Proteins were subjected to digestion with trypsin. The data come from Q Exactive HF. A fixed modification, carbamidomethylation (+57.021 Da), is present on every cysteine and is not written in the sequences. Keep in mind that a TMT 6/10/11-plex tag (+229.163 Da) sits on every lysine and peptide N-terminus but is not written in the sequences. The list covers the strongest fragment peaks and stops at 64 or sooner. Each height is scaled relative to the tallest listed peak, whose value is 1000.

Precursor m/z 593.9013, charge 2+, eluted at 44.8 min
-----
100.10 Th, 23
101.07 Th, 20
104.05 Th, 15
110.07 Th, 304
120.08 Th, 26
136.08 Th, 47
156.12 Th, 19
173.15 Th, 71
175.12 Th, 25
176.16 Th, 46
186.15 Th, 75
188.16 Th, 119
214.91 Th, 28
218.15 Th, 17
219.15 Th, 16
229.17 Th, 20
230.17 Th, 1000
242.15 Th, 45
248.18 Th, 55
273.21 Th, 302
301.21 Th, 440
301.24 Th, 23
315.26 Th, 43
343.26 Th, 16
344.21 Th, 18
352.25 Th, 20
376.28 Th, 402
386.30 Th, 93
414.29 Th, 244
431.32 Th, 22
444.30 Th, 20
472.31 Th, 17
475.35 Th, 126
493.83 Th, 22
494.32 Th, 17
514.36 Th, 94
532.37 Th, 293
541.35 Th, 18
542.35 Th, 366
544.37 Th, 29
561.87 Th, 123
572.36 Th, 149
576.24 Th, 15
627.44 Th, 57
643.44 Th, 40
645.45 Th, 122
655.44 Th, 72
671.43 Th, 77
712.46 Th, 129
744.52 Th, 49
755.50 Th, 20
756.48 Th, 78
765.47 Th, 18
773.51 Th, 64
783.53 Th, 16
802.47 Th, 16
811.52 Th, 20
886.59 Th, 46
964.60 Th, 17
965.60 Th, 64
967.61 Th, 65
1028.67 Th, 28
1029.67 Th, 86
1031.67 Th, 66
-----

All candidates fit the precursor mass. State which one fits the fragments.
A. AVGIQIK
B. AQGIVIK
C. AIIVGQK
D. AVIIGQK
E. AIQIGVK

Which one? E, AIQIGVK. The number of matched b and y ions is 4 for A, 4 for B, 6 for C, 4 for D and 12 for E.

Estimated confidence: 0.99
Peaks accounted for: 230.17 (whole tag), 301.21 (b1), 376.28 (y1), 542.35 (b3), 273.21 (a1), 532.37 (y3), 414.29 (b2), 712.46 (b5), 475.35 (y2), 645.45 (y4), 514.36 (a3), 386.30 (a2), 756.48 (y5-17), 655.44 (b4), 773.51 (y5), 627.44 (y4-18), 886.59 (y6), 242.15 (internal IQ), 811.52 (b6), 101.07 (immonium Q), 783.53 (a6)